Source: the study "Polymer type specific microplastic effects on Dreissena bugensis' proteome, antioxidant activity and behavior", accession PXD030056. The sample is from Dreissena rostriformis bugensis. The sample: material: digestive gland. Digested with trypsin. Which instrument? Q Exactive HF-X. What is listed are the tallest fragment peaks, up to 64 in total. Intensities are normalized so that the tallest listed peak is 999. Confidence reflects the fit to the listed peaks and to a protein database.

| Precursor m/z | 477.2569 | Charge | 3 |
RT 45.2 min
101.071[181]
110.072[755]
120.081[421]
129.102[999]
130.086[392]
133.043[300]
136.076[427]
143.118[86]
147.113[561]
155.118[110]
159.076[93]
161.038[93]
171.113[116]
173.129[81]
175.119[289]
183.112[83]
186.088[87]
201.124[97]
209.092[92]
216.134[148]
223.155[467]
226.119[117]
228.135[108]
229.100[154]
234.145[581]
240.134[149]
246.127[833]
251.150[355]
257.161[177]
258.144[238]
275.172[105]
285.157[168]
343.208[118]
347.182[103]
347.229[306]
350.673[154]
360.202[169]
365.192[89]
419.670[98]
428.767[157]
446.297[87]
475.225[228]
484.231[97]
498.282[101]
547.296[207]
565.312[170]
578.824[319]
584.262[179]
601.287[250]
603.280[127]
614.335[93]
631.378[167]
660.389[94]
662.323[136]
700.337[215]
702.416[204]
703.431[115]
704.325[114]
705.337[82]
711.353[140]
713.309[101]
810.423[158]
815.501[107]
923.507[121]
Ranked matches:
- C[Carbamidomethyl]LGRNPTNAVISK	firm, 99%
Mods: carbamidomethylation on C1; Monoisotopic mass: 1428.7507 Da; Mass error: -1.3 ppm; Backbone bonds with an ion: 7 of 12; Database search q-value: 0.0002; Observed mass: 1428.749 Da; Residues the ladder does not order: C1-L2, G3-N5, P6-T7, N8-A9
Peaks accounted for: y1-H2O at 129.102 | y1-NH3 at 130.086 | a1 at 133.043 | y1 at 147.113 | y2-H2O at 216.134 | y2 at 234.145 | a2 at 246.127 | int NAV at 285.157 | y3 at 347.229 | y4 at 446.297 | y11 2+ at 578.824 | b5-NH3 at 584.262 | b5 at 601.287 | y6 at 631.378